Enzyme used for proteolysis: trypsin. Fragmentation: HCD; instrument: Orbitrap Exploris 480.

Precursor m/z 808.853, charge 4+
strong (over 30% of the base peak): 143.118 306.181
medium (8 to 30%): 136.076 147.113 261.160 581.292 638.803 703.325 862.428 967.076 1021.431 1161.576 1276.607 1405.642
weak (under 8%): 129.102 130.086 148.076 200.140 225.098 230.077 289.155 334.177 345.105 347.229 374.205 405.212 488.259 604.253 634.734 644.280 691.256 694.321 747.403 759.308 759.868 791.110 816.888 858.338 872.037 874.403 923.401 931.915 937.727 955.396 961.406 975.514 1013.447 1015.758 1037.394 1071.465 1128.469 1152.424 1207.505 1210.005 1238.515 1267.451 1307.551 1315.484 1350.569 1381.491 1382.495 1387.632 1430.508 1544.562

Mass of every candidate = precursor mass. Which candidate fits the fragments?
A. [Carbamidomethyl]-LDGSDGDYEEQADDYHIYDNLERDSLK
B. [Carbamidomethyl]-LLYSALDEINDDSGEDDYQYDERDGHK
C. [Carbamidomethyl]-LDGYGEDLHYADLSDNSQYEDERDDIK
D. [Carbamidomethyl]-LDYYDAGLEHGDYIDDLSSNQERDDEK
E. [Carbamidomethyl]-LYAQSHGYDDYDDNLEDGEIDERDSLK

Select E ([Carbamidomethyl]-LYAQSHGYDDYDDNLEDGEIDERDSLK).

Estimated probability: 85%
Fragment assignments:
143.12  a1+
306.18  a2+
136.08  imm. Y
967.08  y25+++
703.33  y12++
581.29  y10++
1276.61  y11+
1161.58  y10+
147.11  y1+
1405.64  y12+
1021.43  y26+++
862.43  y7+
638.80  y11++
747.40  y6+
759.87  y13++
1238.52  y21++
975.51  y8+
347.23  y3+
1207.51  b10+
1013.45  y17++
874.40  y15++
334.18  b2+
129.10  y1-H2O+
816.89  y14++
374.21  y6++
1128.47  y19++
694.32  y12-H2O++
931.92  y16++
130.09  y1-NH3+
488.26  y8++
230.08  internal DN
1350.57  y23++
225.10  internal SH
1210.01  y20++
1387.63  y12-H2O+
405.21  b3+
345.11  internal DDN
923.40  y16-NH3++
604.25  b10++